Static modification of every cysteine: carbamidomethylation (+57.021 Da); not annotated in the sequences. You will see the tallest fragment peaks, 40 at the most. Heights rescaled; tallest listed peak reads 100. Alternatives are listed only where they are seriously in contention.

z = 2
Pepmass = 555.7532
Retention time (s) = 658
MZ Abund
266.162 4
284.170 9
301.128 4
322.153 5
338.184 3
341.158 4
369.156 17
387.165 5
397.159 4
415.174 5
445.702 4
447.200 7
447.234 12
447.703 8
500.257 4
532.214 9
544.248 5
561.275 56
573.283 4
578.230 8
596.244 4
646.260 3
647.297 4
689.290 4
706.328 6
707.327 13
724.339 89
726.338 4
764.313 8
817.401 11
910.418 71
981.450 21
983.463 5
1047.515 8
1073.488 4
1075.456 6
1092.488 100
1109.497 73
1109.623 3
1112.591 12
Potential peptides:
#1 EAWYNYHK (secure, 99%)
Mods: none; Formula: C53H67N13O14; Theoretical neutral mass: 1109.4930 Da; Explained intensity: 53%; Bonds covered: 6 of 7; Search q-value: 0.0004; Protein match: Sulfatase (Amuc_1033, B2UQX4); Residues: 318-325; Species: Akkermansia muciniphila; Neutral mass: 1109.492 Da
Explained peaks:
- y(2)-H2O, 266.162
- y(2), 284.170
- internal YH, 301.128
- b(3)-H2O, 369.156
- b(3), 387.165
- internal NYH, 415.174
- y(6)-NH3++, 447.200
- y(3), 447.234
- y(6)-NH3++ isotope, 447.703
- b(4)-H2O, 532.214
- y(4)-NH3, 544.248
- y(4), 561.275
- internal YNYH, 578.230
- b(5)-H2O, 646.260
- y(5), 724.339
- y(6), 910.418
- y(7), 981.450

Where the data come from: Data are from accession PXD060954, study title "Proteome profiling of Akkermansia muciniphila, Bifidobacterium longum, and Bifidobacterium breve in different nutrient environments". The sample originates from Akkermansia muciniphila ATCC BAA-835. Conditions of this sample: strain: ATCC BAA-835; treatment: monoculture; medium: BHI base medium; material: cell pellet; time: 24 h. The enzyme used for digestion was trypsin. Source instrument: timsTOF Pro.